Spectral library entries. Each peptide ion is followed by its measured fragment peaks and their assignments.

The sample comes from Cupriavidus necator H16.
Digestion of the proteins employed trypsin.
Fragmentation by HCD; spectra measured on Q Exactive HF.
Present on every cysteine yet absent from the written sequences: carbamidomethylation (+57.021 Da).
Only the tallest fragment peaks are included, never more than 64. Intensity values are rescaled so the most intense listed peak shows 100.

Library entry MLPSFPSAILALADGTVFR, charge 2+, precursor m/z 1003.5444
  157.097 (4.1) (internal PS-CO)
  167.082 (14.6) (internal PS-H2O)
  172.115 (3.6)
  175.119 (4.1) (y1)
  185.092 (16.1) (internal PS)
  202.119 (3.0)
  217.137 (16.4) (a2)
  238.119 (2.2) (internal PSA-H2O)
  245.132 (9.4) (b2)
  249.160 (2.6)
  256.129 (4.1) (internal PSA)
  277.155 (4.0)
  286.155 (1.9)
  304.202 (2.9)
  314.150 (34.7) (internal PSF-H2O)
  322.187 (2.1) (y2)
  332.160 (13.8) (internal PSF)
  341.218 (3.6)
  347.179 (3.0)
  369.213 (6.1) (internal PSAI)
  390.238 (3.2)
  411.206 (4.5) (b4-H2O)
  429.215 (3.5) (b4)
  445.190 (3.9)
  463.200 (5.1)
  482.297 (3.9) (internal PSAIL)
  500.287 (1.9)
  530.278 (2.9)
  548.290 (4.5) (a5)
  553.335 (3.8) (internal PSAILA)
  558.274 (5.1) (b5-H2O)
  569.271 (4.3)
  576.286 (4.0) (b5)
  579.325 (25.1) (y5)
  587.282 (5.1) (internal PSFPSA)
  621.374 (2.0)
  682.353 (2.1)
  694.352 (7.9) (y6)
  700.362 (6.2)
  715.903 (5.7) (y14++)
  734.454 (2.4)
  765.389 (15.6) (y7)
  789.438 (5.1) (y15++)
  789.940 (5.8) (y15++ 13C)
  813.457 (1.9)
  872.980 (2.0)
  878.473 (17.3) (y8)
  881.480 (12.8) (y17++)
  884.492 (2.2)
  939.490 (5.4)
  949.510 (25.9) (y9)
  961.581 (3.7)
  1048.614 (9.0)
  1062.594 (29.7) (y10)
  1175.678 (16.4) (y11)
  1246.715 (5.3) (y12)
  1261.733 (2.6)
  1262.732 (3.1)
  1333.748 (9.3) (y13)
  1412.791 (2.0) (y14-H2O)
  1430.800 (100.0) (y14)
  1577.870 (5.5) (y15)
  1664.904 (5.7) (y16)
  1761.955 (8.5) (y17)
Probability: 99%

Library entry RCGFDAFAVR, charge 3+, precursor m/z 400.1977
  84.081 (5.3)
  86.097 (52.2)
  88.040 (14.3) (imm. D)
  110.072 (4.5)
  112.087 (2.6) (imm. R-NH3)
  115.087 (2.3)
  120.081 (100.0) (imm. F)
  129.102 (6.6)
  130.087 (4.1)
  136.076 (16.6)
  141.066 (2.6)
  143.118 (10.4) (internal AV-CO)
  147.113 (6.9)
  157.134 (5.2)
  158.092 (5.2) (y1-NH3)
  159.077 (4.3)
  171.113 (5.3) (internal AV)
  175.119 (26.7) (y1)
  177.102 (2.4)
  183.113 (3.3)
  185.129 (2.5)
  191.118 (8.0) (internal AF-CO)
  199.181 (6.6)
  200.140 (13.6)
  201.124 (4.8)
  211.466 (2.4)
  219.113 (5.3) (internal AF)
  227.176 (2.4)
  228.134 (2.3)
  235.144 (6.9)
  246.650 (5.5) (y4++)
  247.121 (5.5)
  257.161 (5.3) (y2-NH3)
  274.188 (14.9) (y2)
  310.188 (2.2)
  317.139 (4.1) (b2)
  319.172 (3.0)
  328.198 (2.9) (y3-NH3)
  331.148 (2.7)
  345.225 (60.3) (y3)
  346.167 (2.3) (a3)
  358.885 (3.2)
  374.160 (20.1) (b3)
  376.895 (2.8)
  383.176 (3.3)
  384.218 (3.4)
  418.241 (3.8)
  492.293 (39.8) (y4)
  493.235 (6.4) (a4)
  517.311 (3.6)
  521.229 (15.1) (b4)
  535.299 (9.0)
  563.330 (13.3) (y5)
  564.272 (2.7)
  573.338 (2.3)
  574.357 (10.0)
  619.227 (2.2) (b5-NH3)
  636.256 (56.6) (b5)
  658.360 (2.3)
  678.357 (4.8) (y6)
  679.297 (2.3) (a6)
  687.403 (6.5)
  697.424 (6.6)
  707.293 (23.4) (b6)
Probability: 99%

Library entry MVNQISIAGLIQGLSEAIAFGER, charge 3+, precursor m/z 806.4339
  175.119 (16.7) (y1)
  186.087 (10.6) (internal QG)
  201.123 (5.2) (internal IS)
  203.121 (16.5) (a2)
  217.082 (4.8) (internal SE)
  231.116 (10.2) (b2)
  242.150 (22.3) (internal QI)
  243.109 (19.6) (internal NQ)
  288.119 (7.4) (internal SEA)
  299.171 (14.1) (internal IQG)
  304.161 (7.6) (y2)
  311.171 (5.1) (internal QIS-H2O)
  329.182 (4.3) (internal QIS)
  342.177 (4.8) (internal VNQ)
  345.159 (9.3) (b3)
  355.234 (6.5) (internal LIQ)
  356.193 (11.5) (internal NQI)
  361.183 (33.6) (y3)
  369.177 (4.3)
  424.256 (9.7)
  442.266 (6.7) (internal QISI)
  457.741 (5.1)
  473.217 (23.3) (b4)
  508.251 (44.1) (y4)
  514.284 (5.3)
  537.341 (4.5)
  541.279 (5.0)
  558.308 (5.3) (a5)
  569.273 (6.2) (b5-NH3)
  579.288 (67.3) (y5)
  586.302 (25.0) (b5)
  630.321 (11.3) (y12-H2O++)
  654.364 (4.3)
  655.318 (9.5) (b6-H2O)
  663.367 (10.3)
  673.333 (8.5) (b6)
  692.372 (43.5) (y6)
  740.431 (8.1)
  763.410 (54.5) (y7)
  768.407 (13.9) (b7-H2O)
  786.419 (6.0) (b7)
  839.444 (4.2) (b8-H2O)
  840.426 (5.0) (b8-NH3)
  853.518 (4.9)
  857.456 (10.1) (b8)
  872.485 (10.0)
  892.452 (40.4) (y8)
  896.462 (13.4) (b9-H2O)
  914.477 (27.5) (b9)
  979.484 (100.0) (y9)
  1009.553 (10.2) (b10-H2O)
  1010.542 (9.3) (b10-NH3)
  1027.559 (22.3) (b10)
  1092.569 (18.3) (y10)
  1123.624 (4.4) (b11-NH3)
  1131.580 (4.7) (y11-H2O)
  1140.640 (10.5) (b11)
  1149.590 (85.0) (y11)
  1259.644 (5.4) (y12-H2O)
  1260.626 (18.8) (y12-NH3)
  1277.650 (43.6) (y12)
  1308.711 (5.6)
  1325.721 (5.9) (b13)
  1390.734 (11.2) (y13)
Probability: 99%